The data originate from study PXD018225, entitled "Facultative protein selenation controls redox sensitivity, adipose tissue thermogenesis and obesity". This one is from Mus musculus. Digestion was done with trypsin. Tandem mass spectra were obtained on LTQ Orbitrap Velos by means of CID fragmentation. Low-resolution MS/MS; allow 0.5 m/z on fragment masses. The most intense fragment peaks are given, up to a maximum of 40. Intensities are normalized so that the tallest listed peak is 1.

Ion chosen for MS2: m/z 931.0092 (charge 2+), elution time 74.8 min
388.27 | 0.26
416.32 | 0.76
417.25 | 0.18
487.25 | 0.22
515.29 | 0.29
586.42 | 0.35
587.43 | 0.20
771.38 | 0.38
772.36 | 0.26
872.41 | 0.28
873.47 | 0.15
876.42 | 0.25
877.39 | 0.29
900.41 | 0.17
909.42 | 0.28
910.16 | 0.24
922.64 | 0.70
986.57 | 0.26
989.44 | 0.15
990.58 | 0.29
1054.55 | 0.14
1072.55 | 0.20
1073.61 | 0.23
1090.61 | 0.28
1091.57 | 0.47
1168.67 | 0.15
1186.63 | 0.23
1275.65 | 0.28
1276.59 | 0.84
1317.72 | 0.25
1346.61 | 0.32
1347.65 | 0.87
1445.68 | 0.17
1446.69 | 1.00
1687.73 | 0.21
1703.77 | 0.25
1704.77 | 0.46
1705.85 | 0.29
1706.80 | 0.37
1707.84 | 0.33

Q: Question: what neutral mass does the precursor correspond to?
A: 1860.004 Da, found by subtracting 1.00728 from the m/z and multiplying the difference by 2.

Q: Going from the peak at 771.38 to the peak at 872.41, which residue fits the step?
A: A difference of 101.03 is observed; it matches threonine (T), residue mass 101.05.

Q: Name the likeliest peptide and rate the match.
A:
  [TMT6plex]-GEVAGQTLSLMEQLR, 99%

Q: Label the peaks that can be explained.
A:
mz,ion
388.27,a2
416.32,y3 or b2
487.25,a3
515.29,b3
586.42,b4
771.38,b6
872.41,b7
873.47,b7 isotope
876.42,y7
989.44,y8
1054.55,b9-H2O
1072.55,b9
1073.61,y9-NH3
1090.61,y9
1168.67,b10-NH3
1275.65,y11
1346.61,y12
1445.68,y13 or b12

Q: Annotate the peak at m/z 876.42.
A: The ion at m/z 876.42 is y7, corresponding to the last 7 residues (SLMEQLR), charge 1+.

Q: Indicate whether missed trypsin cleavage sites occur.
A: It has none.

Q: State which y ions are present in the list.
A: y7, y8, y9, y11 and y12.